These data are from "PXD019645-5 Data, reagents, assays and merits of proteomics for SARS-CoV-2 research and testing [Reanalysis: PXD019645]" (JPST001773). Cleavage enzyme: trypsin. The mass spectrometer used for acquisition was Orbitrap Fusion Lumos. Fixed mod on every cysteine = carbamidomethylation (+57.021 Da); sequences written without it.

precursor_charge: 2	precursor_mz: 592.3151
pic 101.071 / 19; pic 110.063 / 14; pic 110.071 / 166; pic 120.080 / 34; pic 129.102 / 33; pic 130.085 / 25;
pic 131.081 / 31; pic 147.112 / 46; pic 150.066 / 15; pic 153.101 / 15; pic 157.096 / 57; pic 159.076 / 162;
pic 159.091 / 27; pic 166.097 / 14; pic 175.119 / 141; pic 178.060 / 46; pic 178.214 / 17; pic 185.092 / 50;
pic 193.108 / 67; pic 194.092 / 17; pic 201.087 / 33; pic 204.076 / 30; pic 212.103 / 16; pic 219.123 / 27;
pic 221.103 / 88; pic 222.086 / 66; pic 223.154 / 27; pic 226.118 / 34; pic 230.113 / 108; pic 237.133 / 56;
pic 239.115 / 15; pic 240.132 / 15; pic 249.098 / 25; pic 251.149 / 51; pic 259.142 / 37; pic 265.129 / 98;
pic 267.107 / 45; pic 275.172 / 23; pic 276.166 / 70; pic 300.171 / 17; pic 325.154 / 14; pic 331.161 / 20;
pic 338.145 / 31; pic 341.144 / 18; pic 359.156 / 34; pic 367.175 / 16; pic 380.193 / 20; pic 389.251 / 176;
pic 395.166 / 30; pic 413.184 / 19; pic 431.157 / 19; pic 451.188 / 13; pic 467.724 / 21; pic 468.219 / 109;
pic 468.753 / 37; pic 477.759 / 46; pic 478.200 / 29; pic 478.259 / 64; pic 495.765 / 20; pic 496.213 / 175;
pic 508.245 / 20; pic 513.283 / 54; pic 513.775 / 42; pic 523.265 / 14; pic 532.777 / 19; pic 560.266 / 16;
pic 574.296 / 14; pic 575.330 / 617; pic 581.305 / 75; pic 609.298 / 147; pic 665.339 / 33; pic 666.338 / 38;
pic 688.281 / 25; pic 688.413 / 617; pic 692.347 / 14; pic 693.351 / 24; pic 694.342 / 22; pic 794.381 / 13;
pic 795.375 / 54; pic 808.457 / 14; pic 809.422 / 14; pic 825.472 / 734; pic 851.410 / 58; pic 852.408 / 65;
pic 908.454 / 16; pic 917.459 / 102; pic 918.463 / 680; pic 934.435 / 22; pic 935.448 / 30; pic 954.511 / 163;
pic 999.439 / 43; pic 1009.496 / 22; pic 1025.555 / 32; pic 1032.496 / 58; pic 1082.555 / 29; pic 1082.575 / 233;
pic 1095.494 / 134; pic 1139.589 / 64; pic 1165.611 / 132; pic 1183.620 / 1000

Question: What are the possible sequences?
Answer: TGAEHLWLTR (99%)

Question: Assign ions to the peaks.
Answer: y1 at 175.119, y2 at 276.166, y3 at 389.251, y4 at 575.330, y5 at 688.413, y6 at 825.472, y7 at 954.511, y7^2 at 477.759, y8 at 1025.555, y8^2 at 513.283, y9 at 1082.575, b2 at 159.076, b3 at 230.113, b4 at 359.156, b5 at 496.213, b6 at 609.298, b7 at 795.375, b8 at 908.454, b9 at 1009.496, y2-17 at 259.142, y7-18^2 at 468.753, y9-18^2 at 532.777, b3-18 at 212.103, b4-18 at 341.144, b5-18 at 478.200, a2 at 131.081, a4 at 331.161, a5 at 468.219, a6 at 581.305, prec at 1183.620, AE internal at 201.087, HL-28 internal at 223.154, EH-28 internal at 239.115, EH-18 internal at 249.098, HL internal at 251.149, EH internal at 267.107, LW internal at 300.171, AEH internal at 338.145, EHL internal at 380.193, GAEH internal at 395.166, Imm-H at 110.071, Imm-W at 159.091